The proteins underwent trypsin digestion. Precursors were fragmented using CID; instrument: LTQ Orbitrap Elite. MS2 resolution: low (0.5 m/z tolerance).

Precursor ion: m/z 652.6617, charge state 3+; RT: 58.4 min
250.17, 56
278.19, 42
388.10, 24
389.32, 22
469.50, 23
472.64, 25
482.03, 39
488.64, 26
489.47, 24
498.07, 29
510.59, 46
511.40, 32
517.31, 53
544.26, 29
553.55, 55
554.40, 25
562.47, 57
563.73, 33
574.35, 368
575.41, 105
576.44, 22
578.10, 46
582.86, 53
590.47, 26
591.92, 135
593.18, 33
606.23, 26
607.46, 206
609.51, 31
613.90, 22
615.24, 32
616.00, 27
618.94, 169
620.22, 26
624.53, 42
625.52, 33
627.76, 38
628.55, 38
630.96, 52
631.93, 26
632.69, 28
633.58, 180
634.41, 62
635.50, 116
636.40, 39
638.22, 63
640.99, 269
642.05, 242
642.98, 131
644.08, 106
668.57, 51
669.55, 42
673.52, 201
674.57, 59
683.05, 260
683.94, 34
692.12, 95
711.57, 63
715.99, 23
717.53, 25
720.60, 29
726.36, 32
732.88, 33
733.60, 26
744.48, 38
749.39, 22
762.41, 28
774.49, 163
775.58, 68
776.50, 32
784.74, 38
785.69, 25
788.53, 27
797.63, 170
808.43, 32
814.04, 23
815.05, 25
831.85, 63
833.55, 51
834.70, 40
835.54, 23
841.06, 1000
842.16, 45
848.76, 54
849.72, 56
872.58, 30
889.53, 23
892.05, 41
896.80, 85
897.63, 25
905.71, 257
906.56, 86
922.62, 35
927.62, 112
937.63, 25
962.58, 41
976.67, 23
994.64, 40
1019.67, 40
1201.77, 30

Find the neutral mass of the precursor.
1954.963 Da = 3 × (m/z − 1.00728).

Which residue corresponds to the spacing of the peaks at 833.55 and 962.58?
That is a gap of 129.03, so it matches glutamate (E) (residue mass 129.04).

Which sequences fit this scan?
EFRVDSVEGYTVGQEIK
Conf.: almost certain, 99%

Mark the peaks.
mz,ion
574.35,y5
683.05,b12-H2O++
905.71,b16++
673.52,y6
633.58,b11-H2O++
774.49,y7
591.92,b10++
575.41,y5 isotope
692.12,b12++
775.58,y7 isotope
674.57,y6 isotope
517.31,y4
833.55,b7
962.58,b8
994.64,y9
1019.67,b9
937.63,y8

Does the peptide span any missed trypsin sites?
The peptide has 1, after R3.

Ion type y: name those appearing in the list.
y4, y5, y6, y7, y8 and y9.